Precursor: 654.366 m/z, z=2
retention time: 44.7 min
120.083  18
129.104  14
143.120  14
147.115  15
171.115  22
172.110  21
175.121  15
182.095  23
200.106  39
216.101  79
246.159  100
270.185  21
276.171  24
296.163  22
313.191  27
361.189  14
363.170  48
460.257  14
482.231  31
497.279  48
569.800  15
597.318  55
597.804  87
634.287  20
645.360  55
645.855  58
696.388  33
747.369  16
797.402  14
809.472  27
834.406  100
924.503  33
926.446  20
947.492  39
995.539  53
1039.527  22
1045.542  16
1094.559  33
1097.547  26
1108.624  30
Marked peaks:
m/z 175.12: y1 +R
m/z 246.16: y2 +A
m/z 361.19: y3 +D
m/z 460.26: y4 +V
m/z 597.32: y5 +H
m/z 696.39: y6 +V
m/z 809.47: y7 +L
m/z 924.50: y8 +D
m/z 995.54: y9 +A
m/z 1108.62: y10 +I
m/z 200.11: b2 +QA
m/z 313.19: b3 +I
m/z 182.10: b2-H2O
m/z 296.16: b3-NH3
m/z 482.23: b5-NH3
m/z 1045.54: b10-NH3
m/z 172.11: a2
m/z 645.36: parent-H2O++
m/z 645.86: parent-NH3++
Rank 1: QAIADLVHVDAR [very strong]
Elemental formula: C56H94N18O18; Backbone bonds with an ion: 10 of 11; Observed mass: 1306.717 Da; Order not shown by the fragments: Q1-A2
Probably co-isolated: TNFISIQDDTR (2+), giving b2 216.10, y2 276.17, b3 363.17, y5 634.29, y6 747.37, y7 834.41, y8 947.49, y9 1094.56

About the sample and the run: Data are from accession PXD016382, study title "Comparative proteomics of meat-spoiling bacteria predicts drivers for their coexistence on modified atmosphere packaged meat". Sample details: material: bacterial cells; medium: meat simulation medium; time: exponential growth phase. The protease here was trypsin. Precursors were fragmented using HCD; instrument: Q Exactive HF-X.